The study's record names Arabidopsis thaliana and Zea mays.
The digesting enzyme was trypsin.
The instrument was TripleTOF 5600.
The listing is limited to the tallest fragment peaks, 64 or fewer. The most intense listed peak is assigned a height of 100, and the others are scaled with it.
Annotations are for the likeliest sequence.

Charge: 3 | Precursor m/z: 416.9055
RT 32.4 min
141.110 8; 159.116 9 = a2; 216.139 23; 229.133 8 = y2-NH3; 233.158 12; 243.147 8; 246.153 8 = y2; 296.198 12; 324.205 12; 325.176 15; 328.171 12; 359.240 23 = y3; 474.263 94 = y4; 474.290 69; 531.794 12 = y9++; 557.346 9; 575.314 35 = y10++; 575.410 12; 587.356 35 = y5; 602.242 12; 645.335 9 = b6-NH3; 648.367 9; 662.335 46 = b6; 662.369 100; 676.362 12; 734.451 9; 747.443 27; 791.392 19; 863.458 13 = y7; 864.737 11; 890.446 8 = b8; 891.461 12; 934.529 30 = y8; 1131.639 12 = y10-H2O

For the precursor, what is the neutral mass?
Using (m/z − 1.00728) × 3, the mass is 1247.695 Da.

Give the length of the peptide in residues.
Residue count: 11.

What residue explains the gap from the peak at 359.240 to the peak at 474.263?
They sit 115.023 apart, and that matches aspartate (D) (residue mass 115.027).

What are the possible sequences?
{"VSKAEFIDLAR": "near certain"}

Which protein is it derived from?
Fiddlehead-like protein (B6TE12, Zea mays), residues 139 to 149; number of other genes with the same peptide: 2.

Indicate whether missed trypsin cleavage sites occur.
Count: 1. Location: after K3.